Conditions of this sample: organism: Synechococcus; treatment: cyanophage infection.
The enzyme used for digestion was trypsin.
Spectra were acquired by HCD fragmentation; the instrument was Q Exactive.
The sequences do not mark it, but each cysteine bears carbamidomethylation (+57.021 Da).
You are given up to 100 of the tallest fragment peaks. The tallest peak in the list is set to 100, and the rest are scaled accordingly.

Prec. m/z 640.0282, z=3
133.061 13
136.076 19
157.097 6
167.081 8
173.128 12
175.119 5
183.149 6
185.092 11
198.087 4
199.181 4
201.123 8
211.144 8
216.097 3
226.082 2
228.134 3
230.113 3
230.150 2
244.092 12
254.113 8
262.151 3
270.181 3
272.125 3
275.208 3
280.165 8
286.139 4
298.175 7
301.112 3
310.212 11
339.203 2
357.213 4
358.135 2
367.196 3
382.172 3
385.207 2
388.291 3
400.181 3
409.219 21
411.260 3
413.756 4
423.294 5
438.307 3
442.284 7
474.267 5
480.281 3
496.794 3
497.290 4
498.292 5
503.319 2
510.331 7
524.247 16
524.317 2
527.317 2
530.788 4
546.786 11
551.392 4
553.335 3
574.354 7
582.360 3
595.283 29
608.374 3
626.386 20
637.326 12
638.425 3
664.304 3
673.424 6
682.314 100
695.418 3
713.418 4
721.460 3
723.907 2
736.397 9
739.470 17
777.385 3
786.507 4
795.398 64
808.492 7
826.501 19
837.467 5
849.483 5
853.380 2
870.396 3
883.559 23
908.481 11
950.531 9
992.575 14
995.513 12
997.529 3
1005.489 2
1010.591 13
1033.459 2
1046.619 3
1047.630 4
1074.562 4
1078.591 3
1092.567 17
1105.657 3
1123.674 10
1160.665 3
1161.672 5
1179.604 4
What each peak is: y1 = 175.119, y2 = 262.151, y3 = 409.219, y4 = 524.247, y5 = 595.283, y6 = 682.314, y7 = 795.398, y8 = 908.481, y9 = 995.513, y10 = 1092.567, y10 2+ = 546.786, y11 = 1179.604, b5 = 527.317, b6 = 626.386, b7 = 739.470, b8 = 826.501, b8 2+ = 413.756, b10 = 1010.591, b11 = 1123.674, y4-NH3 2+ = 254.113, y6-H2O = 664.304, y7-H2O = 777.385, y10-H2O = 1074.562, b6-H2O = 608.374, b7-H2O = 721.460, b8-H2O = 808.492, b10-H2O = 992.575, b10-H2O 2+ = 496.794, b11-H2O = 1105.657, b11-H2O 2+ = 553.335, int. SP-CO = 157.097, int. SP-H2O = 167.081, int. IS-CO = 173.128, int. PL-CO = 183.149, int. SP = 185.092, int. IS = 201.123, int. PL = 211.144, int. TK = 230.150, int. SPS = 272.125, int. ISP-H2O = 280.165, int. ISP = 298.175, int. PLV = 310.212, int. ISPS = 385.207, int. PSIL = 411.260, int. PLVI = 423.294, int. KPLV = 438.307, int. PSILS = 498.292, int. PLVIS = 510.331
Candidate: STKPLVISPSILSADFSR - very strong
Calculated mass: 1917.0571 Da | Matched intensity: 68% | Backbone bonds with an ion: 13 of 17 | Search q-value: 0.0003 | Order not fixed by the main ion series: S1-L5